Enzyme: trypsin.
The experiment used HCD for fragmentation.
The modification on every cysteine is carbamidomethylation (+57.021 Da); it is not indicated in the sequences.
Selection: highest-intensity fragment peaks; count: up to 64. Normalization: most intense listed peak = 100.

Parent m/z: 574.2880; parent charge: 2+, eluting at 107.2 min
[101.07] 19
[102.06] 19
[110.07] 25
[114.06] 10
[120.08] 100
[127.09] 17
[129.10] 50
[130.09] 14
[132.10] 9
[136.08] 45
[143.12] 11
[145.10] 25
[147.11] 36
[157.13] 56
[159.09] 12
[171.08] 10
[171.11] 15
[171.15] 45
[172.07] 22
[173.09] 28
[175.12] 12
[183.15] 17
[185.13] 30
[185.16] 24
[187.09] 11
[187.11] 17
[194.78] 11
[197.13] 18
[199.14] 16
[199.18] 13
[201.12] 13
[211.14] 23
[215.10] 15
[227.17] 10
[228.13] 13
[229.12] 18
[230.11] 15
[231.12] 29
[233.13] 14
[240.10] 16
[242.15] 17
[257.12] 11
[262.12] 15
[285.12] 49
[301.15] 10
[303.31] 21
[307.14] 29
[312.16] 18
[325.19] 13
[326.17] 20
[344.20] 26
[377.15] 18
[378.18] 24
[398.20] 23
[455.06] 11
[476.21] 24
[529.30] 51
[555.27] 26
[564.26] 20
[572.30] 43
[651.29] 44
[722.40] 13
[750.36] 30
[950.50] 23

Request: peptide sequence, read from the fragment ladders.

The neutral mass of the precursor (m/z 574.2880, 2+) is 1146.561 Da.

For the y series, read from the C-terminus and start from water plus a proton (19.018):
y1 147.11: +128.09 = K
y2 307.14: +160.03 = C(+57.02)
y3 378.18: +71.04 = A
y4 564.26: +186.08 = W
y5 651.29: +87.03 = S
y6 750.36: +99.07 = V
Whole peptide (MH+) minus the last y ion: 397.21 = a stretch that the mass alone does not identify

b-ion series, N-terminus onward, starting at 1.007 (a proton):
b1 114.06: +113.05 = A with the terminal +42.01
b2 171.08: +57.02 = G
b3 285.12: +114.04 = N
b4 398.20: +113.08 = L/I

matched_peptide = [+42.0106]-AGNLVSWACK; calculated_mass = 1146.549 Da. The steps do not tell L from I, so the letters chosen there are not shown by the ladders.

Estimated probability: 0.90
Fragment assignments: 114.06 = b1 | 129.10 = y1-H2O | 130.09 = y1-NH3 | 147.11 = y1 | 159.09 = W immonium | 171.08 = b2 | 257.12 = a3 | 285.12 = b3 | 307.14 = y2 | 378.18 = y3 | 398.20 = b4 | 564.26 = y4 | 651.29 = y5 | 750.36 = y6